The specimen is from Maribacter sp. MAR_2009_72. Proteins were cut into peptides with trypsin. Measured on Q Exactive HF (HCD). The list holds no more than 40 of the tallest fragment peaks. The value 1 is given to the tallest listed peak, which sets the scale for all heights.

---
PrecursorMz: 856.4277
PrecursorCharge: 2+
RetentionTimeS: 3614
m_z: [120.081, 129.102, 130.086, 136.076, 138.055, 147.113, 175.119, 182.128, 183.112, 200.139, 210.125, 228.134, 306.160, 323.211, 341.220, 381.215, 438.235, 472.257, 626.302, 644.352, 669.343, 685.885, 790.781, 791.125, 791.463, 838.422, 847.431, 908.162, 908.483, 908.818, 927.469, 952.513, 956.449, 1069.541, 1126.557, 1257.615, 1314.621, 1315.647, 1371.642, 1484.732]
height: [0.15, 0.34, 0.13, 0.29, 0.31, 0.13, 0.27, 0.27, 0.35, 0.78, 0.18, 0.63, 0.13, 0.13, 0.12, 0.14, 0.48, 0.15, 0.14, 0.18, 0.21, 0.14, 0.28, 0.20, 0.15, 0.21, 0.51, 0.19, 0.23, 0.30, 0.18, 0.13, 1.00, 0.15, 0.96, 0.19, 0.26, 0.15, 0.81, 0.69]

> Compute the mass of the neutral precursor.
M = (m/z − 1.00728) × 2 = 1710.841 Da.

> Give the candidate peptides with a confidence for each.
1. QVLGGMGITGEYSIMR | 0.99

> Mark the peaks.
175.12: y1; 306.16: y2; 669.34: y5; 956.45: y8; 1069.54: y9; 1126.56: y10; 1257.62: y11; 1314.62: y12; 1371.64: y13; 1484.73: y14; 228.13: b2; 341.22: b3; 210.13: b2-H2O; 323.21: b3-H2O; 381.22: b4-NH3; 438.24: b5-NH3; 626.30: b7-NH3; 200.14: a2; 847.43: parent-H2O^2+; 136.08: Imm-Y

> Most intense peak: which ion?
The identity of the m/z 956.449 peak is y8: the last 8 residues (TGEYSIMR), charge 1+.

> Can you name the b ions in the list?
b2 and b3.

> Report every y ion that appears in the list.
y1, y2, y5, y8, y9, y10, y11, y12, y13 and y14.

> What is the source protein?
glutaryl-CoA dehydrogenase (ETF) (SAMN05192540_1636, A0A1H4MIR2, Maribacter dokdonensis), residues 344 to 359; it is shared, with other genes numbering 2.